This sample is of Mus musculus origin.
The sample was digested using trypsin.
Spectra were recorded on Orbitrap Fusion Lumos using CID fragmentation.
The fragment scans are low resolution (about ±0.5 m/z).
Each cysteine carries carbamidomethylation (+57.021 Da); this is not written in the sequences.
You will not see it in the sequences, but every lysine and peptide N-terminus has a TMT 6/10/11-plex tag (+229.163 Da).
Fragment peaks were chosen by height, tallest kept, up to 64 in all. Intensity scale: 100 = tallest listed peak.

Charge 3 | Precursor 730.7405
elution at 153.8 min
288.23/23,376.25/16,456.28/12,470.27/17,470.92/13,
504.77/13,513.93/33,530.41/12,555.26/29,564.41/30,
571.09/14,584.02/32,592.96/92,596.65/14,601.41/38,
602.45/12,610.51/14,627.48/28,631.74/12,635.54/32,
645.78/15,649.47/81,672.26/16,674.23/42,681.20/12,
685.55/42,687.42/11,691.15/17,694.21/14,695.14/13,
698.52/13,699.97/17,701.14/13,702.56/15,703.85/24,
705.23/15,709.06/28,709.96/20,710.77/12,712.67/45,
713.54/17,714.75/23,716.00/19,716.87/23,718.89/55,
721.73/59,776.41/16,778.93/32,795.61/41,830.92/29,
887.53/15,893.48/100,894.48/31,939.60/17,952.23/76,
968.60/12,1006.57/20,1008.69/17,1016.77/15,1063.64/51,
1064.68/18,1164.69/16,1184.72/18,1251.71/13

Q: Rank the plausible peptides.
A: RAAVPSGASTGIYEALELR (99%)

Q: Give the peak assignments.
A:
288.23 → y(2)
470.27 → b(8)^2
513.93 → b(9)^2
530.41 → y(4)
564.41 → b(10)^2
584.02 → b(11)-H2O^2
592.96 → b(11)^2
601.41 → y(5)
602.45 → y(5) iso1
627.48 → b(4)
649.47 → b(12)^2
795.61 → b(14)^2
830.92 → b(15)^2
887.53 → b(16)^2
893.48 → y(7)
894.48 → y(7) iso1
939.60 → b(8)
952.23 → b(17)^2
1006.57 → y(8)
1008.69 → b(18)^2
1063.64 → y(9)
1064.68 → y(9) iso1
1164.69 → y(10)
1184.72 → b(11)
1251.71 → y(11)

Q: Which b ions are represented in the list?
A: b4, b8, b9, b10, b11, b12, b14, b15, b16, b17 and b18.

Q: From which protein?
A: Gamma-enolase (Eno2, P17183), residues 32 to 50; the same sequence is also encoded elsewhere (other genes: 3).